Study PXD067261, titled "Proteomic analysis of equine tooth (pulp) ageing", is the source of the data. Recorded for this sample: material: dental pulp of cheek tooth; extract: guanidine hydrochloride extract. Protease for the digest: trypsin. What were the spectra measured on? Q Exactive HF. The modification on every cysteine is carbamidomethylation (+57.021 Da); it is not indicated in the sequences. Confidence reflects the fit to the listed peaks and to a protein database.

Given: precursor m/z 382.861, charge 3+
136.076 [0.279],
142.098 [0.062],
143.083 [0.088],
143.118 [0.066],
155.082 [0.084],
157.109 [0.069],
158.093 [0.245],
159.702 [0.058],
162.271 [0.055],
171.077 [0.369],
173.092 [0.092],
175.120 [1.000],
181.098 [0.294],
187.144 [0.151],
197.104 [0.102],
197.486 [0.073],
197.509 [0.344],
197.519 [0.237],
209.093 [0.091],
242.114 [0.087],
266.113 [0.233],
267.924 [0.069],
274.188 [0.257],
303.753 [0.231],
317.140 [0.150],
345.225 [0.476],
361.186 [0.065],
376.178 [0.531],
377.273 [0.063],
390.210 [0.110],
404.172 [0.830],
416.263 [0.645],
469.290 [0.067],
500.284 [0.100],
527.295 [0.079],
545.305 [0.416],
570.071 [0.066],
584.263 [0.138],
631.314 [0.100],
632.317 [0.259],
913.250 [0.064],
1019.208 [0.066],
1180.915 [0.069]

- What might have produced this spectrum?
  RCSPTEAAVR
Estimated probability: 0.99

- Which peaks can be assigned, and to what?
  * 175.120 = y1 +R
* 274.188 = y2 +V
* 345.225 = y3 +A
* 416.263 = y4 +A
* 545.305 = y5 +E
* 317.140 = b2 +RC
* 404.172 = b3 +S
* 157.109 = y1-H2O
* 158.093 = y1-NH3
* 527.295 = y5-H2O
* 584.263 = b5-H2O
* 376.178 = a3
* 143.083 = internal-AA

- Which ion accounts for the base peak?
  The annotation at m/z 175.120 is y1, which stands for the last residue (R), charge 1+.

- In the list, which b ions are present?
  b2 and b3.

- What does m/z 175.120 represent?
  The peak at m/z 175.120 is assigned to y1, which represents the last residue (R), charge 1+.

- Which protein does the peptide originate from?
  Hyaluronan and proteoglycan link protein 1 (HAPLN1, Q28381), residues 324 to 333.